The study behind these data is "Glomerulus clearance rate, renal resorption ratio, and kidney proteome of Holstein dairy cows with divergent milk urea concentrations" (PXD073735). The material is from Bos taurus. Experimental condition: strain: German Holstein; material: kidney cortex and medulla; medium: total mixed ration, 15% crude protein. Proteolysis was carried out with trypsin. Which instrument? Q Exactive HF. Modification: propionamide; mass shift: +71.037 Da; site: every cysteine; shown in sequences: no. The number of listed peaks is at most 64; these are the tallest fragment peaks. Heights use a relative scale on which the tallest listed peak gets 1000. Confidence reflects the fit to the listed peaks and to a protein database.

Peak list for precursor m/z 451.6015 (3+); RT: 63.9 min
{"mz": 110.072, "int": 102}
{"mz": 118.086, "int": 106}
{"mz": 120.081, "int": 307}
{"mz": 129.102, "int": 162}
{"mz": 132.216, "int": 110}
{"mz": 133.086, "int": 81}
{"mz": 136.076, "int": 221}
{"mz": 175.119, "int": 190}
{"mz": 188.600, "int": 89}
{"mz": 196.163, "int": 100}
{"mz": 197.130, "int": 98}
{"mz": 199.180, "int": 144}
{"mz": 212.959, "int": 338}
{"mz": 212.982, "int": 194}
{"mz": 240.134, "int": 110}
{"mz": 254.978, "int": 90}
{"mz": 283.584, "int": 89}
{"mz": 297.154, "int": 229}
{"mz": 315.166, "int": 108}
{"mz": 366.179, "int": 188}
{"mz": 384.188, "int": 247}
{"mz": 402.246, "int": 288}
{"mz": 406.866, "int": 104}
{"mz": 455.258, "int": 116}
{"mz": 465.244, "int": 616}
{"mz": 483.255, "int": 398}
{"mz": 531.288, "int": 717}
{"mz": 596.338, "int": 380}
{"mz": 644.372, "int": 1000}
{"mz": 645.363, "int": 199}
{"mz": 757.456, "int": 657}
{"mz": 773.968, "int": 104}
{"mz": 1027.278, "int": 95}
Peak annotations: 175.119: y1, 402.246: y3, 531.288: y4, 644.372: y5, 757.456: y6, 240.134: b3, 297.154: b4, 384.188: b5, 483.255: b6, 596.338: b7, 366.179: b5-H2O, 465.244: b6-H2O, 455.258: a6, 315.166: internal AGSV
Peptide: PAAGSVILLENLR
Posterior probability: 0.99
Formula: C60H105N17O18
Theoretical neutral mass: 1351.7823 Da
Precursor mass error: +0.2 ppm
Bonds covered: 9 of 12
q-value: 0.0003
Neutral mass: 1351.783 Da
Stretches of unproven order: P1-A3, N11-L12